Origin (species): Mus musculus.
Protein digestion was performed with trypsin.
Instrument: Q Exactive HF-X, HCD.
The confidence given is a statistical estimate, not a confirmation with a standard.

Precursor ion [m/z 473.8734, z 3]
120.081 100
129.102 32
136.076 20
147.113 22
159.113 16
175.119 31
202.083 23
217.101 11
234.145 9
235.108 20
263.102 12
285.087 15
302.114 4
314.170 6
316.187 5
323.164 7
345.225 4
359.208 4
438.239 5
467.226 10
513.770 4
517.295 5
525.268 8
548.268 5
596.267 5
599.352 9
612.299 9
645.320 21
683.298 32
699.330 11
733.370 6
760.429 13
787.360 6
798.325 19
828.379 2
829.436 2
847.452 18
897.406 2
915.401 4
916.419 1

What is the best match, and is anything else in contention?
ATSGGMSESSSGFSK [0.99]

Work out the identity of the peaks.
| m/z | ion |
|---|---|
| 147.113 | y1 |
| 234.145 | y2 |
| 438.239 | y4 |
| 525.268 | y5 |
| 612.299 | y6 |
| 699.330 | y7 |
| 828.379 | y8 |
| 915.401 | y9 |
| 129.102 | y1-H2O |
| 897.406 | y9-H2O |
| 202.083 | internal SGG |
| 120.081 | imm(F) |

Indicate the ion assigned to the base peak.
m/z 120.081 represents imm(F), namely the immonium ion of phenylalanine.